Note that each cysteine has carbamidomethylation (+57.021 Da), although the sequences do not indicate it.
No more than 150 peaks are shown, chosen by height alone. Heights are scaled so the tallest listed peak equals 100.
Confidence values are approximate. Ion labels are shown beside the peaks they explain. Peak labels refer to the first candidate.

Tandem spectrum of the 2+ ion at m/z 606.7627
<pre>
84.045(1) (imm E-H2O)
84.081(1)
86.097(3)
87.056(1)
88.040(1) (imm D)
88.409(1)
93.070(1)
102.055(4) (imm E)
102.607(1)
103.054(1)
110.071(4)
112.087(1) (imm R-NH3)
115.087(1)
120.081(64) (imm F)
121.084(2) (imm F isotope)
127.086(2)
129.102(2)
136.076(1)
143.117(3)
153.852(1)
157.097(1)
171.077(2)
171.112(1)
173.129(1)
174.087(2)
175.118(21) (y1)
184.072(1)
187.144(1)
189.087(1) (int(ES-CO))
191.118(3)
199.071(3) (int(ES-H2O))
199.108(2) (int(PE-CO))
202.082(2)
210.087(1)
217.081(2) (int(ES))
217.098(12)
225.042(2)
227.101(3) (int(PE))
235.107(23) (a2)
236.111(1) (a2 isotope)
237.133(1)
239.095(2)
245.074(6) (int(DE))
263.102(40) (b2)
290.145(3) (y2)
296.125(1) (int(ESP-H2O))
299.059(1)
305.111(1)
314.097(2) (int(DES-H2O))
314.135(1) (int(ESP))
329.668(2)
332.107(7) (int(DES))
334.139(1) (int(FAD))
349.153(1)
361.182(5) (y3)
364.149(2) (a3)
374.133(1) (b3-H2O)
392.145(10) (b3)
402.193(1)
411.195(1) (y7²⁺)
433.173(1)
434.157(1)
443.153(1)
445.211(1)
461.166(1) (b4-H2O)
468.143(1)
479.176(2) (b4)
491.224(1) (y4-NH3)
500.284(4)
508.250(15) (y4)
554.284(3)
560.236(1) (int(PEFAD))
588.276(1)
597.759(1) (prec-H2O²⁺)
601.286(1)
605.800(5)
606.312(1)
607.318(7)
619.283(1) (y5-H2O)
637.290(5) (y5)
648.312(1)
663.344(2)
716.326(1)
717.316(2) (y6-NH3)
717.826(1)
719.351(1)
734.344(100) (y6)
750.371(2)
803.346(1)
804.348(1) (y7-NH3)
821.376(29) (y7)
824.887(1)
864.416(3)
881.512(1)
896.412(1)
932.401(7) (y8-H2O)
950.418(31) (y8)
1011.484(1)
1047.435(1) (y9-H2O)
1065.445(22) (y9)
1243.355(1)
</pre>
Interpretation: FDESPEFADR
Probability: 99%
Close rivals: none
Matched intensity: 82%
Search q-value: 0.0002
Protein's organism: Pseudomonas aeruginosa
Neutral mass: 1211.511 Da
Order not shown by the fragments: none

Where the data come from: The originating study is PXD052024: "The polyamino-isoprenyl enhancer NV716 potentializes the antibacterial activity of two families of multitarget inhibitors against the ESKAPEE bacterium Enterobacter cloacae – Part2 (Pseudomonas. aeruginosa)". Source organism: Pseudomonas aeruginosa BWHPSA046. The enzyme used for digestion was trypsin. Analysis was carried out on Q Exactive Plus. Multiply charged fragments may be listed at their singly charged m/z, since the data were charge-deconvoluted.